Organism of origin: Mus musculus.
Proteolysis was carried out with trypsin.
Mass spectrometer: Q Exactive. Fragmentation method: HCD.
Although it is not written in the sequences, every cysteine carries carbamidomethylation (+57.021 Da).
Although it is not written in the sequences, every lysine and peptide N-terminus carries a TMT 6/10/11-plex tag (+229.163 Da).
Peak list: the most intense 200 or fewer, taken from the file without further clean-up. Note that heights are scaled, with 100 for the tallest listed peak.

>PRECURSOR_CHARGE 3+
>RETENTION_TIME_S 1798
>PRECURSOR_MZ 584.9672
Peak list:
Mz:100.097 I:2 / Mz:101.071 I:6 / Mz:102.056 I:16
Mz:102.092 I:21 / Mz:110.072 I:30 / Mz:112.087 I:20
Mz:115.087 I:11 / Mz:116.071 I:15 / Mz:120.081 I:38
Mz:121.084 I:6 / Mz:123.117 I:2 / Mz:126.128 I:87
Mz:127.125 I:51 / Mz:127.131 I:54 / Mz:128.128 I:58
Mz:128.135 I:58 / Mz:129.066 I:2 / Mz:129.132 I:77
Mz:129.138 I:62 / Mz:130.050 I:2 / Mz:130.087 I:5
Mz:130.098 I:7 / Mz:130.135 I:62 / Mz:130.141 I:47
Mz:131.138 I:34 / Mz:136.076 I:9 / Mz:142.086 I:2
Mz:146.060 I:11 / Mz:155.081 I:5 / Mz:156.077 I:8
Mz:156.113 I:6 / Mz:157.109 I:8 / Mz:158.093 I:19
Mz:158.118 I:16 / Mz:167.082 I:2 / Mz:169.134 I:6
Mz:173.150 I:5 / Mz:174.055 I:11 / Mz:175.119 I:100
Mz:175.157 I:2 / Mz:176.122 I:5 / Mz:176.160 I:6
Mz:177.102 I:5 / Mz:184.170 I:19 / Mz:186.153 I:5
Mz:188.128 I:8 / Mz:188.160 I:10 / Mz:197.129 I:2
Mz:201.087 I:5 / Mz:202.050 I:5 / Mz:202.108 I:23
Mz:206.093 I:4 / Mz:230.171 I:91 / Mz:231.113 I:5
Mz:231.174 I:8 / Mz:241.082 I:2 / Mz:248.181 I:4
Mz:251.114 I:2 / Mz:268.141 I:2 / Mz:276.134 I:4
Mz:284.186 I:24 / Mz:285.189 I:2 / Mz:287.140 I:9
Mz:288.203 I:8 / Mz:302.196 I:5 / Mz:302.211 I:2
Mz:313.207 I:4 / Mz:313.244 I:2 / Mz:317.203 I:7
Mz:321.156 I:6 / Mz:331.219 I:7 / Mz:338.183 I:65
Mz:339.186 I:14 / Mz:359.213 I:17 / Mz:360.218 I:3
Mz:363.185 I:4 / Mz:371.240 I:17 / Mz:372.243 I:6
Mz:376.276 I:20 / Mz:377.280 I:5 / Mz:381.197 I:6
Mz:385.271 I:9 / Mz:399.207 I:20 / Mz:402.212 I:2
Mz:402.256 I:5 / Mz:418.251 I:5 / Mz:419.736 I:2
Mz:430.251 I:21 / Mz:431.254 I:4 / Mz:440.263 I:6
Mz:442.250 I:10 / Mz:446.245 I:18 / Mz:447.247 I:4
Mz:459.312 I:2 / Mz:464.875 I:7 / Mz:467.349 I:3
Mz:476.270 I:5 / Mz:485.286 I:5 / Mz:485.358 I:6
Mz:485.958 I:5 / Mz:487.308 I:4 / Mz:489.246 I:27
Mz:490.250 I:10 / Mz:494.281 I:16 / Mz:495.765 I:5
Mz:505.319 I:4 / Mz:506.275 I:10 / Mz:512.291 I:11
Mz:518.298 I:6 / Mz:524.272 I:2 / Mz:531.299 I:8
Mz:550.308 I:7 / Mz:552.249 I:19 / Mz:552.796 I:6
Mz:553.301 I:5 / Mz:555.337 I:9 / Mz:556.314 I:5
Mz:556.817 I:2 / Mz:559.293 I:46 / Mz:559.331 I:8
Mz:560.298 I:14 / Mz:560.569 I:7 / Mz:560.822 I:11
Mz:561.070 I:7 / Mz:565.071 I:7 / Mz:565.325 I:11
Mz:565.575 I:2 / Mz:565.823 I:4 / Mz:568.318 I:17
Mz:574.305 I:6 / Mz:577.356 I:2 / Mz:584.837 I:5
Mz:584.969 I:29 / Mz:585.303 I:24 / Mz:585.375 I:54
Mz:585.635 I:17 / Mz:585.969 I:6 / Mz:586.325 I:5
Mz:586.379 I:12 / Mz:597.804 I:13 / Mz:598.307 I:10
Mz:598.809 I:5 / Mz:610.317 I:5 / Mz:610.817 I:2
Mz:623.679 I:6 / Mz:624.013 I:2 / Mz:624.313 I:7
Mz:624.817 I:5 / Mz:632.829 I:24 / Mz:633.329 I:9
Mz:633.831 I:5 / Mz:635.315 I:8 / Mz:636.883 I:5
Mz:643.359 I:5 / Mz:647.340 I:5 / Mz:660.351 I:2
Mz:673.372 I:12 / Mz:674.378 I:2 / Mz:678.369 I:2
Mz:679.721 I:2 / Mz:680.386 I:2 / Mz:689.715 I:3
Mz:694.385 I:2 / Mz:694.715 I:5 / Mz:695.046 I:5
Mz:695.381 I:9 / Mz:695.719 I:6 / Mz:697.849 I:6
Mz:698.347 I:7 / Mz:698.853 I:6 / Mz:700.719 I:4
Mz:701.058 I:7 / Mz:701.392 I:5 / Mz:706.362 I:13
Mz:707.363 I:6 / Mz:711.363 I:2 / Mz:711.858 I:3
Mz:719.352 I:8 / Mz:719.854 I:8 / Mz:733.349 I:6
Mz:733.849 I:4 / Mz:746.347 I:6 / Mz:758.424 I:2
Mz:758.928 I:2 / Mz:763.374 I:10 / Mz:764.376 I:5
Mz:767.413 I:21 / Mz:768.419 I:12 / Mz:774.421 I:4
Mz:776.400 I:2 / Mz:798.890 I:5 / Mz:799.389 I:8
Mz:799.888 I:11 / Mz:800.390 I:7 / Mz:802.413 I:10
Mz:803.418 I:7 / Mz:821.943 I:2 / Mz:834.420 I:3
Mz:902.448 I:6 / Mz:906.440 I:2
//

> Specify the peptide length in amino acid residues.
Residue count: 11.

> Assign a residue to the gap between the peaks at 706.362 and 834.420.
Observed difference: 128.058. Matching residue: glutamine (Q). Residue mass: 128.059.

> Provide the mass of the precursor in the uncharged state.
Computed: 1751.880 Da. Method: (m/z − 1.00728) × 3.

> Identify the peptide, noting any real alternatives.
EAEFQRQEW(diox)IR
Reliability: 90%

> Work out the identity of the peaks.
101.071 imm. Q; 102.056 imm. E; 112.087 imm. R-NH3; 120.081 imm. F; 121.084 imm. F iso1; 126.128 reporter; 127.125 reporter; 127.131 reporter; 128.128 reporter; 128.135 reporter; 129.132 reporter; 129.138 reporter; 130.135 reporter; 130.141 reporter; 131.138 reporter; 157.109 y1-H2O; 158.093 y1-NH3; 175.119 y1; 176.122 y1 iso1; 230.171 intact tag; 231.174 intact tag iso1; 288.203 y2; 331.219 a1; 359.213 b1; 360.218 b1 iso1; 402.256 a2; 430.251 b2; 431.254 b2 iso1; 489.246 y3-NH3; 490.250 y3-NH3 iso1; 495.765 b6^2+; 506.275 y3; 524.272 y7^2+; 531.299 a3; 559.293 b3; 560.298 internal FQRQ; 584.969 precursor^3+; 585.303 precursor^3+ iso1; 585.635 precursor^3+ iso2; 585.969 precursor^3+ iso3; 597.804 y8^2+; 598.307 y8^2+ iso1; 598.809 y8^2+ iso2; 624.313 b8^2+; 624.817 b8^2+ iso1; 635.315 y4; 678.369 a4; 697.849 y10^2+; 698.347 y10^2+ iso1; 698.853 y10^2+ iso2; 706.362 b4; 707.363 b4 iso1; 733.349 b9^2+; 733.849 b9^2+ iso1; 746.347 y5-NH3; 763.374 y5; 764.376 y5 iso1; 834.420 b5; 902.448 y6-NH3

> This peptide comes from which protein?
Myomesin-1 (Myom1, Q62234), residues 1326 to 1336.